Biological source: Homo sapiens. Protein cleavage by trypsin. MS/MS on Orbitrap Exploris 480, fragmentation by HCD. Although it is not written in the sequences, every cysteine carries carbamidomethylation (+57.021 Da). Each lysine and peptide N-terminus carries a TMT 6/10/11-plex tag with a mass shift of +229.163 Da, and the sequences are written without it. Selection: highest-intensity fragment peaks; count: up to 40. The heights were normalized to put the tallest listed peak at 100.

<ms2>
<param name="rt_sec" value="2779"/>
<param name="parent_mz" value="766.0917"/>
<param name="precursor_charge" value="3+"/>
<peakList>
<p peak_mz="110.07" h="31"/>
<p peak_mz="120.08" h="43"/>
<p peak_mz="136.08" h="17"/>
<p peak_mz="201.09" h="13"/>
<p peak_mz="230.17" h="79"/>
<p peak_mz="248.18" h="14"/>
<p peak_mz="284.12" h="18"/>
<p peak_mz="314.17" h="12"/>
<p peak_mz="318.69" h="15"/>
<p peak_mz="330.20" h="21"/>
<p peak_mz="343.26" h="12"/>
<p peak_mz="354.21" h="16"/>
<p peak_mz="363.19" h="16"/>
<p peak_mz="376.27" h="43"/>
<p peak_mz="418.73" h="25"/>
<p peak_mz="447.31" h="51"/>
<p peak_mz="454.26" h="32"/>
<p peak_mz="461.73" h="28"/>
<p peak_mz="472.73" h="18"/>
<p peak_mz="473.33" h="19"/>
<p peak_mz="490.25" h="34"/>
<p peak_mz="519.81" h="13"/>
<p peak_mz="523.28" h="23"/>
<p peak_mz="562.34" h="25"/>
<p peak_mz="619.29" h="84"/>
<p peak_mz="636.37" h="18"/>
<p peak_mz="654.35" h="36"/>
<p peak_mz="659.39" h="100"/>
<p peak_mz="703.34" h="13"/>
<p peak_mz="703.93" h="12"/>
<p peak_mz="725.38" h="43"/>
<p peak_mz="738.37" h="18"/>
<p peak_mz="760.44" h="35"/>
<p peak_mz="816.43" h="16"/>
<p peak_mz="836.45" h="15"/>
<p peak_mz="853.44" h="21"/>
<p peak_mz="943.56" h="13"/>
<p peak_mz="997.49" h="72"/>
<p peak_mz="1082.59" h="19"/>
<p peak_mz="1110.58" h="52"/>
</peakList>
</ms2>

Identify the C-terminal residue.
Alanine (A).

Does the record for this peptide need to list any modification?
No reportable modification.

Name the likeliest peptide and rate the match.
FGGYAQSGLLAEITPDKA (99%)

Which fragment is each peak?
imm(F) = 120.08; imm(Y) = 136.08; internal AE = 201.09; cleaved tag = 230.17; internal LAE = 314.17; y_4 2+ = 330.20; y_2 = 447.31; y_3 = 562.34; b_4 = 654.35; y_4 = 659.39; b_5 = 725.38; y_5 = 760.44; b_6 = 853.44; b_8 = 997.49; a_9 = 1082.59; b_9 = 1110.58

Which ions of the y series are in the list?
y2, y3, y4 and y5.

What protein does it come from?
Maltose/maltodextrin-binding periplasmic protein (malE, P0AEX9, Escherichia coli), residues 93 to 110.